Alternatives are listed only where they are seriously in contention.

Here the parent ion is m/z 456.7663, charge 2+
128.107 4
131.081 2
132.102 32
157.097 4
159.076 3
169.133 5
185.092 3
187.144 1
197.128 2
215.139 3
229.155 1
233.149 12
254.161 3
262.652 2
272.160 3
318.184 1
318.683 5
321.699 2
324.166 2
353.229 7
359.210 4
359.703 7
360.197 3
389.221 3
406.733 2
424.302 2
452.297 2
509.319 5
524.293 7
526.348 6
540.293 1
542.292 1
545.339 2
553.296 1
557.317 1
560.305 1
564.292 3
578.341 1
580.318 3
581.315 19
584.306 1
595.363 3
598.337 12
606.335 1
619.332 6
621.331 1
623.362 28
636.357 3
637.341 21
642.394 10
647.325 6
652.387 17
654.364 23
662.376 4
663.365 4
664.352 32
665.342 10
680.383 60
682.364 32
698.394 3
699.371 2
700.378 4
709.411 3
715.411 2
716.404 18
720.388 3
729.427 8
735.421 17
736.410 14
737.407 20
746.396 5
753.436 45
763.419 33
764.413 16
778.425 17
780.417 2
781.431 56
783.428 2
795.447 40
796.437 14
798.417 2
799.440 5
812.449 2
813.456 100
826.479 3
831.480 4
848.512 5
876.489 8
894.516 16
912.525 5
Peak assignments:
813.456 → y8
680.383 → b7
781.431 → b8
753.436 → a8
795.447 → y8-H2O
763.419 → b8-H2O
132.102 → y1
623.362 → b6
581.315 → internal-PRVGNG
716.404 → y7
652.387 → a7
796.437 → y8-NH3
233.149 → y2
524.293 → internal-PRVGN
353.229 → b3
912.525 → parent
509.319 → b5
169.133 → a2
157.097 → internal-VG
662.376 → b7-H2O
254.161 → internal-PR
159.076 → internal-GT
215.139 → y2-H2O
698.394 → y7-H2O
272.160 → y3-H2O
595.363 → a6
131.081 → internal-GT-CO
197.128 → b2
699.371 → y7-NH3
424.302 → a4
452.297 → b4
560.305 → y6
606.335 → b6-NH3
542.292 → y6-H2O
Interpretation: VPRVGNGTL 99%
Share of listed intensity explained: 59% | Backbone bonds with an ion: 8 of 8 | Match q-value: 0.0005 | Species: Homo sapiens | Order not shown by the fragments: none

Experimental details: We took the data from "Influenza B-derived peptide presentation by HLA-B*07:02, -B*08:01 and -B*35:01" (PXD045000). The analysed material came from Homo sapiens. Conditions of this sample: strain: C1R.B*07:02; material: B-lymphoblastoid cells; genotype: transfected with HLA-B*07:02; treatment: uninfected; extract: HLA class I peptides immunopurified with W6/32 antibody; fraction: pool 2. Digestion protocol: none (no protease). Data were collected on Q Exactive.